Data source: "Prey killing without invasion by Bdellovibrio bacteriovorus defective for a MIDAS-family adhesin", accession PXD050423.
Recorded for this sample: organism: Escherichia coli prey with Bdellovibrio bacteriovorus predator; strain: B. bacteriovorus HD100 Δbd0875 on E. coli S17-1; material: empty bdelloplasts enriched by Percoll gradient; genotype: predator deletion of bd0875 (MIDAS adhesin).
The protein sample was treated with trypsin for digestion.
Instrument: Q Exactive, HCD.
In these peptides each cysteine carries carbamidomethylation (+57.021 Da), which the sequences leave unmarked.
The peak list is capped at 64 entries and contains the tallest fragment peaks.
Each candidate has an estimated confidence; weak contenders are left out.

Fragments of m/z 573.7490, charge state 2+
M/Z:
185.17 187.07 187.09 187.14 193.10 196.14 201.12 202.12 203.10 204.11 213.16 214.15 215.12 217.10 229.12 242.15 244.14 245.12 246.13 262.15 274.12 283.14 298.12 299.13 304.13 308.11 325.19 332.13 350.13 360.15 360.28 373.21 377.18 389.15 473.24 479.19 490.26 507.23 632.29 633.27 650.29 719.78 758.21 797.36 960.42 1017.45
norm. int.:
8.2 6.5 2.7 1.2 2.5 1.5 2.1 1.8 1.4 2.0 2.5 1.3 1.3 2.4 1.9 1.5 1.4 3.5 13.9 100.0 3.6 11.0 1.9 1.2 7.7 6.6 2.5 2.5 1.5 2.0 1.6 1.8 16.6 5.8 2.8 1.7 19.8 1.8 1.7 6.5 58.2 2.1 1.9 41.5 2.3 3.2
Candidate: EGYFCLDSR - secure
Theoretical neutral mass: 1145.4812 Da
Bonds covered: 7 of 8
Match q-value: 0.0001
Fragment annotation:
187.07 → b2
201.12 → int. LD-CO
229.12 → int. LD
244.14 → y2-H2O
245.12 → y2-NH3
246.13 → int. CL-CO
262.15 → y2
274.12 → int. CL
308.11 → int. FC
332.13 → b3-H2O
350.13 → b3
360.15 → y3-NH3
377.18 → y3
389.15 → int. CLD
473.24 → y4-NH3
479.19 → b4-H2O
490.26 → y4
632.29 → y5-H2O
633.27 → y5-NH3
650.29 → y5
797.36 → y6
960.42 → y7
1017.45 → y8